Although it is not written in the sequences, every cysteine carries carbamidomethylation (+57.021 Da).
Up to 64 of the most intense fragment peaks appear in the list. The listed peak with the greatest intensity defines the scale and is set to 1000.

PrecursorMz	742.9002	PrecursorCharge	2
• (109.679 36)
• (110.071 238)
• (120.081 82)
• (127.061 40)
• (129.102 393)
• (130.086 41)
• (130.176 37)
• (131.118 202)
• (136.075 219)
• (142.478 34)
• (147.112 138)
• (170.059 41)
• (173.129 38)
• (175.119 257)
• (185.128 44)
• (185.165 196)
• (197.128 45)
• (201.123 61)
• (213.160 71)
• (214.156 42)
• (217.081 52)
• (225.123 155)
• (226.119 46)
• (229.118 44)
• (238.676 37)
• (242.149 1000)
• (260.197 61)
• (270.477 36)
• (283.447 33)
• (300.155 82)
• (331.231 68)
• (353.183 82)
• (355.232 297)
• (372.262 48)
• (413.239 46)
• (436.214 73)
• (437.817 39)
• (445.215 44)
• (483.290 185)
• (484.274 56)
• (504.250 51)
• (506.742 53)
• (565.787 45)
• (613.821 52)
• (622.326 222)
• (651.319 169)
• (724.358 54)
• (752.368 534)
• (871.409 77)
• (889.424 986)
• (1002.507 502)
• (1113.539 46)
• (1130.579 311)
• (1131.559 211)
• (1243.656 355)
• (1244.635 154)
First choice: LQLQIHTFNQSR
P(correct): 0.99
Also possible: -
Modifications: none
Share of listed intensity explained: 67%
Protein match: UTP--glucose-1-phosphate uridylyltransferase (MEDL_63916, A0A8S3VF90)
Residues: 127-138
Taxon: Mytilus edulis
Measured neutral mass: 1483.786 Da
Annotated peaks: 175.119 -> y1 | 504.250 -> y4 | 651.319 -> y5 | 752.368 -> y6 | 889.424 -> y7 | 445.215 -> y7 2+ | 1002.507 -> y8 | 1130.579 -> y9 | 565.787 -> y9 2+ | 1243.656 -> y10 | 622.326 -> y10 2+ | 242.149 -> b2 | 355.232 -> b3 | 483.290 -> b4 | 871.409 -> y7-H2O | 436.214 -> y7-H2O 2+ | 1113.539 -> y9-NH3 | 613.821 -> y10-NH3 2+ | 225.123 -> b2-NH3 | 214.156 -> a2 | 110.071 -> Imm-H | 120.081 -> Imm-F

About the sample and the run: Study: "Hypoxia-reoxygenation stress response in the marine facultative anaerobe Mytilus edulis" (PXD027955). Species of origin: Mytilus edulis. Experimental condition: material: digestive gland mitochondria; extract: phosphoprotein enrichment; treatment: hypoxia-reoxygenation (10 min anoxia, 15 min reoxygenation). Peptides were generated by digestion with trypsin. Spectra from Q Exactive.